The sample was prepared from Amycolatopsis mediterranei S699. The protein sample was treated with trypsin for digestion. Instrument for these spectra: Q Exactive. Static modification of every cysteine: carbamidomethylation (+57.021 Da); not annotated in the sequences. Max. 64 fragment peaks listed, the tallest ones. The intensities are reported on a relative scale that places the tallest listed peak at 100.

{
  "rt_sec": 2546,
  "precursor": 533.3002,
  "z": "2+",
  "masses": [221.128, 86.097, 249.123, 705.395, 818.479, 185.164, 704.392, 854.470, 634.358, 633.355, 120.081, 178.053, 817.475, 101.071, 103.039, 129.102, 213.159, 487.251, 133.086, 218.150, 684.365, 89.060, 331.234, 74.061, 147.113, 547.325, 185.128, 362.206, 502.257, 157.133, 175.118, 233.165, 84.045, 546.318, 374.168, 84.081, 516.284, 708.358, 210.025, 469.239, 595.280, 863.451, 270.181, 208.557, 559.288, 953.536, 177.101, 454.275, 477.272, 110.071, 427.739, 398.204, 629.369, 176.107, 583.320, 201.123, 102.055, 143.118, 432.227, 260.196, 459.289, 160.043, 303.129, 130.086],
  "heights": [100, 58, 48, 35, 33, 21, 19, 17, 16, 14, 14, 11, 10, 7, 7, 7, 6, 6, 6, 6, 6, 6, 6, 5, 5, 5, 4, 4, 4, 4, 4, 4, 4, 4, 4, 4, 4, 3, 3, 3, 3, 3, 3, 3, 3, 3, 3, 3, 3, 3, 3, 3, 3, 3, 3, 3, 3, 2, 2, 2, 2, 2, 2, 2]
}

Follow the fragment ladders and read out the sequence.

The 2+ precursor at m/z 533.3002 corresponds to a neutral mass of 1064.586 Da.

y ladder, read from the C-terminal end, beginning with water plus a proton (19.018):
y1 147.113: +128.095 = K
y2 218.150: +71.037 = A
y3 331.234: +113.084 = L/I
y? 459.289: +128.055 = a mass that would fit Q, or A + G
y? 546.318: +87.029 = S
y? 633.355: +87.037 = S
y? 704.392: +71.037 = A
y? 817.475: +113.083 = L/I
Step from the final y ion to the whole peptide (MH+): 248.12 = a mass that would fit F + T

The b series goes from the N-terminus, and its starting value is a proton (1.007):
b2 249.123: +248.116 = a mass that would fit F + T
b3 362.206: +113.083 = L/I

Reading, N- to C-terminus: [248.116]LASS[128.055]LAK (unresolved stretches are given as masses). L is written for L/I.

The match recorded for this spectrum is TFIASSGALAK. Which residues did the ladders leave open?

248.116 Da is TF, whose residues add up to 248.116.
128.055 Da is GA, whose residues add up to 128.059.
The peptide's calculated mass is 1064.587 Da.

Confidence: 99%
Peak assignments:
- 74.061: a1
- 84.081: imm. K-NH3
- 86.097: imm. L/I
- 120.081: imm. F
- 129.102: y1-H2O
- 130.086: y1-NH3
- 147.113: y1
- 157.133: internal IA-CO
- 185.128: internal IA
- 201.123: y2-NH3
- 218.150: y2
- 221.128: a2
- 249.123: b2
- 303.129: internal ASSG
- 331.234: y3
- 362.206: b3
- 459.289: y5
- 546.318: y6
- 633.355: y7
- 704.392: y8
- 817.475: y9